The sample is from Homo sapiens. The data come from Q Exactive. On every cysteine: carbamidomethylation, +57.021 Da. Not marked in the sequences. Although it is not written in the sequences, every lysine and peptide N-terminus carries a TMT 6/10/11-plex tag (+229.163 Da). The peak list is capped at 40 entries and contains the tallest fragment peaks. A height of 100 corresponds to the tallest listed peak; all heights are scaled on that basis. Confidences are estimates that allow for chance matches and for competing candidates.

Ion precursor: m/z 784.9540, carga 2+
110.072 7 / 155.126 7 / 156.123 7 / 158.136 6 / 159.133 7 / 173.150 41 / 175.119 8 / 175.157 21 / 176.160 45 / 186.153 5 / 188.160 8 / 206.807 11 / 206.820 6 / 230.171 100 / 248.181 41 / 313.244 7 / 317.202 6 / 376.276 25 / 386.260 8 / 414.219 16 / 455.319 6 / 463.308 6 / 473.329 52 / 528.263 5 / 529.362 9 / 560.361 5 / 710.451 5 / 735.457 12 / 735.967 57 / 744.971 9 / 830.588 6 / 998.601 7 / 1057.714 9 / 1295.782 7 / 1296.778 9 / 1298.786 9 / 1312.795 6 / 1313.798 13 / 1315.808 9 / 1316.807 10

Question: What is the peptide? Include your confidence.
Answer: S[Phospho]DNIKPK
Estimated confidence: confident

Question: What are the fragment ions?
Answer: 230.171 whole tag; 376.276 y1; 414.219 b2-H3PO4; 455.319 y2-H2O; 473.329 y2; 528.263 b3-H3PO4; 529.362 y5++; 735.967 precursor-H3PO4++; 830.588 y3; 998.601 b5-H3PO4; 1057.714 y5

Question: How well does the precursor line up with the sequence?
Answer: Against the calculated m/z of 784.9544, the error is -0.6 ppm.

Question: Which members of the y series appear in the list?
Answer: y1, y2, y3 and y5.